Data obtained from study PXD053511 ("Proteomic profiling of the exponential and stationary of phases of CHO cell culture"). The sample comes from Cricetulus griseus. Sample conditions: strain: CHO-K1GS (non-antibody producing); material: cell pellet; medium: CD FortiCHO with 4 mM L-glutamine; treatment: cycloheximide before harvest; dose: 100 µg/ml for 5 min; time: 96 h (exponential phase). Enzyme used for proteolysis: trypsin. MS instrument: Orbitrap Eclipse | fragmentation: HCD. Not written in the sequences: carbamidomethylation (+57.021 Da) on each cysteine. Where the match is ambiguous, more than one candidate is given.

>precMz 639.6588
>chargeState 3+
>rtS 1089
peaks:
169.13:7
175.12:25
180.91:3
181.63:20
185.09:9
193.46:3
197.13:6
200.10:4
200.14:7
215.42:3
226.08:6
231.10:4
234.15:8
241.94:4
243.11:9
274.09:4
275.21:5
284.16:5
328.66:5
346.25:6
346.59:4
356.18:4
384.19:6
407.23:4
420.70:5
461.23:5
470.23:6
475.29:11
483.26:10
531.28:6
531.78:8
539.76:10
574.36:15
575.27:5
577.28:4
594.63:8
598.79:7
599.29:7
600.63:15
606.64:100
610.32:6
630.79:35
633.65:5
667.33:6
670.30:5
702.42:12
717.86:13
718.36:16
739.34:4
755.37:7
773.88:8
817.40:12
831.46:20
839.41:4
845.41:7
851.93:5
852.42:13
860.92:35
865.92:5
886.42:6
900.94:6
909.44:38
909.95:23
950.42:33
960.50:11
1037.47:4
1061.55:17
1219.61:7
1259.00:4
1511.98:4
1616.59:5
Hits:
- VPSAQTNGTTEEQVEAKK: 99%
Elemental formula: C79H133N23O32
Theoretical neutral mass: 1915.9487 Da
Precursor error: +3.1 ppm
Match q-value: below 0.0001
Protein match: Cell growth-regulating nucleolar protein (Lyar, G3GWE6)
Neutral mass: 1915.955 Da
Annotated peaks:
- 606.64: y(17)^3
- 860.92: y(16)^2
- 831.46: y(7)
- 1061.55: y(9)
- 718.36: y(13)^2+i
- 574.36: y(5)
- 717.86: y(13)^2
- 852.42: y(16)-NH3^2
- 702.42: y(6)
- 817.40: y(15)^2
- 960.50: y(8)
- 475.29: y(4)
- 483.26: b(5)
- 531.78: y(9)^2+i
- 169.13: a(2)
- 755.37: b(8)
- 1219.61: y(11)
- 531.28: y(9)^2
- 667.33: y(12)^2
- 900.94: y(17)-NH3^2
- 197.13: b(2)
- 346.25: y(3)
- 384.19: PSAQ internal
- 610.32: y(11)^2
- 633.65: p-H2O^3
- 851.93: y(16)-H2O^2
- 284.16: b(3)
- 275.21: y(2)
- 407.23: y(7)-H2O^2